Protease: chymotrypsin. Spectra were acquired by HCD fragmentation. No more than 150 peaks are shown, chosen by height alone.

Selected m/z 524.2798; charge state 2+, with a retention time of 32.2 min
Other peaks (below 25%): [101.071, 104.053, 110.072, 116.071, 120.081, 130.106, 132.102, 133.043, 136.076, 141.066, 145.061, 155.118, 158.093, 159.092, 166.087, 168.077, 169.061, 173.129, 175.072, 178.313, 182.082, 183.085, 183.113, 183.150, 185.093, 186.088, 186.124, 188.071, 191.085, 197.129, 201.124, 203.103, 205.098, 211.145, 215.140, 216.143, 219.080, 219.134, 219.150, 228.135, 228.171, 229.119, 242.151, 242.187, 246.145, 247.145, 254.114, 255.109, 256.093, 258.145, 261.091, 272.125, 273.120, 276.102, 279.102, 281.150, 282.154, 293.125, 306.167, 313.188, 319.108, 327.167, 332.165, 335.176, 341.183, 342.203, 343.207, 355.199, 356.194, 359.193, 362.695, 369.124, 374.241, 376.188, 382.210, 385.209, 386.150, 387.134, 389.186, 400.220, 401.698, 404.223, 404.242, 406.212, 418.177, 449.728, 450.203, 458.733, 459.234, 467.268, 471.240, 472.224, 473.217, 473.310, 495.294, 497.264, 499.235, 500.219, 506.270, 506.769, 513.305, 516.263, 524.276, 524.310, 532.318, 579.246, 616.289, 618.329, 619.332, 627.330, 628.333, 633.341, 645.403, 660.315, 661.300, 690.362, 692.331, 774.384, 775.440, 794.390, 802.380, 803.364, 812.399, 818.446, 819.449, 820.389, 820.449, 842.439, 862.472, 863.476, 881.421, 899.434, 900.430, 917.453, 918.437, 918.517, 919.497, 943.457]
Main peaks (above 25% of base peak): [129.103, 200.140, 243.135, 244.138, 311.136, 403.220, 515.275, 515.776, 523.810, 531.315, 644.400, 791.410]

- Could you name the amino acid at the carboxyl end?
  Leucine or isoleucine, L/I.

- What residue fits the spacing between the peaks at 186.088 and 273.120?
  The spacing of 87.032 matches serine (S), whose residue mass is 87.032.

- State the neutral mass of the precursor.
  It comes to 1046.545 Da, via (m/z − 1.00728) × 2.

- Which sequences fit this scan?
  1) QGSMLKPSSL (confidence 99%)

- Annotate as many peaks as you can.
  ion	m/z
a1	101.071
imm M	104.053
y1	132.102
internal GS	145.061
a2	158.093
b2-H2O	168.077
b2-NH3	169.061
internal SS	175.072
internal PS	185.093
b2	186.088
internal SM-CO	191.085
y2-H2O	201.124
internal SM	219.080
y2	219.134
internal LK	242.187
internal PSS-H2O	254.114
b3-H2O	255.109
b3-NH3	256.093
internal PSS	272.125
b3	273.120
internal GSM	276.102
y3	306.167
internal KPS	313.188
internal SML	332.165
b7-H2O++	362.695
y4-H2O	385.209
b4-H2O	386.150
b4-NH3	387.134
internal GSML	389.186
internal KPSS	400.220
y4	403.220
y4 M+1	404.223
b8-H2O++	406.212
b9-H2O++	449.728
b9++	458.733
b9++ M+1	459.234
b5-H2O	499.235
b5-NH3	500.219
y5-H2O	513.305
prec-H2O++	515.275
prec-H2O++ M+1	515.776
y5	531.315
y5 M+1	532.318
b6-H2O	627.330
b6-H2O M+1	628.333
y6	644.400
y6 M+1	645.403
y7	775.440
b8-NH3	812.399
y8	862.472
y8 M+1	863.476
b9-NH3	899.434
b9-NH3 M+1	900.430
y9	919.497

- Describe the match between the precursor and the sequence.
  The expected m/z is 524.2788, making the error +1.9 ppm.

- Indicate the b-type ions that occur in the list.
  b2, b3 and b9.

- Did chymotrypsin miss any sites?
  The peptide has 1, after L5.

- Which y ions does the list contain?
  y1, y2, y3, y4, y5, y6, y7, y8 and y9.